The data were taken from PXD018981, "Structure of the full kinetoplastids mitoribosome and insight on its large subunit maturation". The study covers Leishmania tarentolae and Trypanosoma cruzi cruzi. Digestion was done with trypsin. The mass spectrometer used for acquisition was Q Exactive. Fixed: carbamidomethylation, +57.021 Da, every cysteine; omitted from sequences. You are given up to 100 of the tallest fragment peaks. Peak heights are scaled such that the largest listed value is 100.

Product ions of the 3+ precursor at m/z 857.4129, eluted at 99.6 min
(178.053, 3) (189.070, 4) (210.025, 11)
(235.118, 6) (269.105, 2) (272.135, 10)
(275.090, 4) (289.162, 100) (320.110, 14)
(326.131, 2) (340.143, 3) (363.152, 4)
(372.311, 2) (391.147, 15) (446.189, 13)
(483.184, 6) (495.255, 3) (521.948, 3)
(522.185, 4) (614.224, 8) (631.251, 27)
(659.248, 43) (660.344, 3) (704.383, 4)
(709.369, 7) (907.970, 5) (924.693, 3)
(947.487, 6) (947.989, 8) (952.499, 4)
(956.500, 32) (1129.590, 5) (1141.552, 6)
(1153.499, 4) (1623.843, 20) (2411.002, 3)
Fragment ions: y2 +NR 289.162, y12²⁺ 709.369, y16²⁺ 907.970, y17²⁺ +P 956.500, b2 +GM 189.070, b3 +M 320.110, b4 +A 391.147, b5 +M 522.185, b6 +H 659.248, b11 1153.499, b21²⁺ 1141.552, y2-NH3 272.135, y8-NH3 952.499, y17-H2O²⁺ 947.487, y17-NH3²⁺ 947.989, a4 363.152, a6 631.251, int(HP) 235.118, int(MH) 269.105, int(AMH) 340.143, int(PPGKD) 495.255
ID: GMMAMHPPGKDGIFMPNRVVDNR [0.90]
Calculated mass: 2569.2174 Da | Error: -0.2 ppm | Bonds covered: 8 of 22 | Protein match: Uncharacterized protein (LtaPh_3618400, A0A640KW77) | Location: 312-334 | Organism: Leishmania tarentolae | Precursor neutral mass: 2569.217 Da | Order not fixed by the main ion series: G1-M2, P8-D11, G12-D21, N22-R23